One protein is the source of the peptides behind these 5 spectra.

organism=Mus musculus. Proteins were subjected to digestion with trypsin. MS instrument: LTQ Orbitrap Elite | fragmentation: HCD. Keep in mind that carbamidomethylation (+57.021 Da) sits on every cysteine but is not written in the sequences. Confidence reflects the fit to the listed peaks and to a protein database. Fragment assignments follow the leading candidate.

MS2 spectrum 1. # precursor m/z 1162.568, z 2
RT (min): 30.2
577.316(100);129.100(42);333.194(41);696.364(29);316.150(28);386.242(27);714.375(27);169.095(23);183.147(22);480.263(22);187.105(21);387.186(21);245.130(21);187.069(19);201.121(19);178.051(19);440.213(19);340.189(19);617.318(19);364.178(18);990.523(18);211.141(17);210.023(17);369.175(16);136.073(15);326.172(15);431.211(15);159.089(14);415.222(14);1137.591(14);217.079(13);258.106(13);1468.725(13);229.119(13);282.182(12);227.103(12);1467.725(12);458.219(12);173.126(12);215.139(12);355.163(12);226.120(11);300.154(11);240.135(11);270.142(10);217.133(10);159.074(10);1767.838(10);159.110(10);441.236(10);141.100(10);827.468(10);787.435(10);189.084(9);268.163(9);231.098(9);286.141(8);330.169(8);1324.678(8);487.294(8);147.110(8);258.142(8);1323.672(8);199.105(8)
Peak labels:
333.194  y2
480.263  y3
577.316  y4
714.375  y5
990.523  y7
1137.591  y8
1323.672  y9
1467.725  y11
1767.838  y14
415.222  b4
282.182  b3-H2O
316.150  internal SLD
387.186  internal SLDA
431.211  internal PFW
1324.678  y9 M+1
1468.725  y11 M+1
Leading candidate: VSLDAAGNEGSWFYIHPFWK
Assignment confidence: 0.99

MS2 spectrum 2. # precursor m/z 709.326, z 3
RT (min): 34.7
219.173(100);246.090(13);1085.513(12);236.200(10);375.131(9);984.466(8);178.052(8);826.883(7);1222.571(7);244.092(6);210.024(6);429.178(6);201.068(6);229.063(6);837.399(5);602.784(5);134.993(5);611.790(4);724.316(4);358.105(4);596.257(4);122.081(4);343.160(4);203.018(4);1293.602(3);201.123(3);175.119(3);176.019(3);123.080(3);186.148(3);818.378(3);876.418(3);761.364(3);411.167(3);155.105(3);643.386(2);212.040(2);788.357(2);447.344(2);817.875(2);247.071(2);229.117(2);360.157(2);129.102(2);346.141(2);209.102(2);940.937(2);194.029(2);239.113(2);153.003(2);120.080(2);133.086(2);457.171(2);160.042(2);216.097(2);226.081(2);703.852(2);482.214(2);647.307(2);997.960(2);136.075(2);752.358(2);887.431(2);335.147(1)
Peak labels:
175.119  y1
335.147  y2
482.214  y3
596.257  y4
724.316  y5
837.399  y6
984.466  y7
1085.513  y8
1222.571  y9
611.790  y9++
1293.602  y10
647.307  y10++
703.852  y11++
761.364  y12++
826.883  y13++
876.418  y14++
940.937  y15++
997.960  y16++
246.090  b2
375.131  b3
602.784  y9-H2O++
752.358  y12-H2O++
817.875  y13-H2O++
229.063  b2-NH3
358.105  b3-NH3
457.171  b4-NH3
343.160  internal NEV
346.141  internal VMD
360.157  internal EVM
120.080  imm F
818.378  y13-H2O++ M+1
Leading candidate: MNEVMDLAHTFLQNFCR
Assignment confidence: 0.99

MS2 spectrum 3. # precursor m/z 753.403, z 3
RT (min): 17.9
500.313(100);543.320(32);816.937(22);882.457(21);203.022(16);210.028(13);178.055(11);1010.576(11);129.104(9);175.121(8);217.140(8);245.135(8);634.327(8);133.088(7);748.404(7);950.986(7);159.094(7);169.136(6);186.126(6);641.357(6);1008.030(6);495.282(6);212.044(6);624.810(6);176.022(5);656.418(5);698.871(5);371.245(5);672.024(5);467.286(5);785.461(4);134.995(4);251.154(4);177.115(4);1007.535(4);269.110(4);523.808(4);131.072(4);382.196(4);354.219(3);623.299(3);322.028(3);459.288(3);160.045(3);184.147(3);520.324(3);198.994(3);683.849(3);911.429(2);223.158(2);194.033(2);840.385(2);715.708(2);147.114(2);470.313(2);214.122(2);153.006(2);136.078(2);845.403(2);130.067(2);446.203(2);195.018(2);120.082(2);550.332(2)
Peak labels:
175.121  y1
371.245  y3
186.126  y3++
470.313  y4
656.418  y6
785.461  y7
1010.576  y9
641.357  y11++
698.871  y12++
748.404  y13++
816.937  y14++
882.457  y15++
950.986  y16++
634.327  y16+++
1007.535  y17++
672.024  y17+++
715.708  y18+++
245.135  b2
495.282  b4
382.196  b6++
624.810  b10++
845.403  b14++
354.219  y3-NH3
217.140  a2
467.286  a4
1008.030  y17++ M+1
Leading candidate: LMLHMHVDRDPQESVVPVR
Assignment confidence: 0.90

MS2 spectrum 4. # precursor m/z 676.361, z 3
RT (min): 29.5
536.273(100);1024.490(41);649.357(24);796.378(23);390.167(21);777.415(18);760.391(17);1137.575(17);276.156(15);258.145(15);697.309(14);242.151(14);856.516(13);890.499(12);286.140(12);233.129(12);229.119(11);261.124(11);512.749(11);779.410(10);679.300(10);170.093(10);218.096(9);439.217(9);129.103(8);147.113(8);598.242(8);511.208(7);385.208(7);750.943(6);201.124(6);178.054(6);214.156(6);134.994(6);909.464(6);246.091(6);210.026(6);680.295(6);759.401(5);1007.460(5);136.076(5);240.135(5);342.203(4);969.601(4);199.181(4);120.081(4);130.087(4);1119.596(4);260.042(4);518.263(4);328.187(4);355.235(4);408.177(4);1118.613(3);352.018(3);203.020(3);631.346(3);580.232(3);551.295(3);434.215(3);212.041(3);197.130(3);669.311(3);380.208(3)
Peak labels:
147.113  y1
276.156  y2
439.217  y3
536.273  y4
649.357  y5
777.415  y6
890.499  y7
1118.613  y9
246.091  b2
511.208  b5
598.242  b6
697.309  b7
796.378  b8
909.464  b9
1024.490  b10
512.749  b10++
1137.575  b11
129.103  y1-H2O
130.087  y1-NH3
258.145  y2-H2O
518.263  y4-H2O
631.346  y5-H2O
759.401  y6-H2O
760.391  y6-NH3
380.208  y6-H2O++
551.295  y9-NH3++
580.232  b6-H2O
679.300  b7-H2O
1007.460  b10-NH3
218.096  a2
669.311  a7
201.124  internal LD-CO
214.156  internal LQ-CO
229.119  internal LD
233.129  internal PY-CO
242.151  internal LQ
261.124  internal PY
328.187  internal VLD
342.203  internal LDL
355.235  internal LLQ
390.167  internal PYE
136.076  imm Y
Leading candidate: NMGAHSVVLDLLQIPYEK
Assignment confidence: 0.99

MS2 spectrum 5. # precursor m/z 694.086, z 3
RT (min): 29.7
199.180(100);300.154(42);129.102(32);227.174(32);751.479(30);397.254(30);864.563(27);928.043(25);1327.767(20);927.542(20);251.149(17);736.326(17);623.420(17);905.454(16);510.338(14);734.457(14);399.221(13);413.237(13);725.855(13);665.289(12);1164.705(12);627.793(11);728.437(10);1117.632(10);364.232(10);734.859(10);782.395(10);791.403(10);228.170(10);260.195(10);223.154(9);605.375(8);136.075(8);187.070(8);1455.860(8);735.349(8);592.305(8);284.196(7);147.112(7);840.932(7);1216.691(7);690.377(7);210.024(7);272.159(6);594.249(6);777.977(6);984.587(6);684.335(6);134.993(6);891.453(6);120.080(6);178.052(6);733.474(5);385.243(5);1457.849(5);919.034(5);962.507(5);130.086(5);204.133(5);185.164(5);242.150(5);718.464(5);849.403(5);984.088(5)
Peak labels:
147.112  y1
260.195  y2
397.254  y3
510.338  y4
623.420  y5
751.479  y6
864.563  y7
1164.705  y10
1327.767  y11
1455.860  y12
728.437  y12++
927.542  y16++
984.088  y17++
227.174  b2
284.196  b3
413.237  b4
1216.691  b11
129.102  y1-H2O
130.086  y1-NH3
734.457  y6-NH3
919.034  y16-NH3++
199.180  a2
385.243  a4
187.070  internal GE
223.154  internal LH-CO
228.170  internal VK
242.150  internal IQ
251.149  internal LH
300.154  internal LGE
364.232  internal LLH
399.221  internal GEIV
136.075  imm Y
928.043  y16++ M+1
984.587  y17++ M+1
Leading candidate: LLGEIVKYSNVIQLLHIK
Assignment confidence: 0.99

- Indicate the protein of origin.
  Inositol 1,4,5-trisphosphate-gated calcium channel ITPR2 (Itpr2, Q9Z329).